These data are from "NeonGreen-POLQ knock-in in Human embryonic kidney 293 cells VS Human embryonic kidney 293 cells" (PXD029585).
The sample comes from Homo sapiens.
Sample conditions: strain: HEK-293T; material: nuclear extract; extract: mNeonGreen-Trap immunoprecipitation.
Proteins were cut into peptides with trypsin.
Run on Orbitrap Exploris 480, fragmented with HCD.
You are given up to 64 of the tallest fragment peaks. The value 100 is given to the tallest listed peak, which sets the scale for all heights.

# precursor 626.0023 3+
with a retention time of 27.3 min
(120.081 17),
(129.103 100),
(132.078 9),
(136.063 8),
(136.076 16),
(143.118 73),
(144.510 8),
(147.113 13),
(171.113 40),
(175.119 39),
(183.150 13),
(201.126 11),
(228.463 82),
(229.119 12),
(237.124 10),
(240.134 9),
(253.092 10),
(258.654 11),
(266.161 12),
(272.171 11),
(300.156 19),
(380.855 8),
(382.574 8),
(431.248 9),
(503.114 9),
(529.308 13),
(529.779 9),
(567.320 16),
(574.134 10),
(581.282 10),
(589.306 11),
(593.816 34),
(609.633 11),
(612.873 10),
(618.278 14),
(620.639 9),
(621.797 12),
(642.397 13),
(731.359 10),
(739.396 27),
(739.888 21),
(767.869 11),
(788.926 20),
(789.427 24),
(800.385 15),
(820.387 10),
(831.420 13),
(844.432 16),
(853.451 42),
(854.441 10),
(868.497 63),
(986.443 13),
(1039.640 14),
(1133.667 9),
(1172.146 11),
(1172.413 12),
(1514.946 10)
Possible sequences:
1) AVEVTQDHKPELPKER (prob. 0.99)
Modified residues: none | Chemical formula: C81H134N24O27 | Calculated monoisotopic mass: 1874.9850 Da | Mass error: +0.0 ppm | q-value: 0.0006 | Species: Homo sapiens
Annotation:
* 143.12 = a2
* 868.50 = y7
* 853.45 = y14^2
* 171.11 = b2
* 175.12 = y1
* 739.40 = y12^2
* 789.43 = y13^2 13C
* 788.93 = y13^2
* 300.16 = b3
* 844.43 = y14-H2O^2
* 567.32 = y9^2
* 642.40 = y5
* 529.31 = y4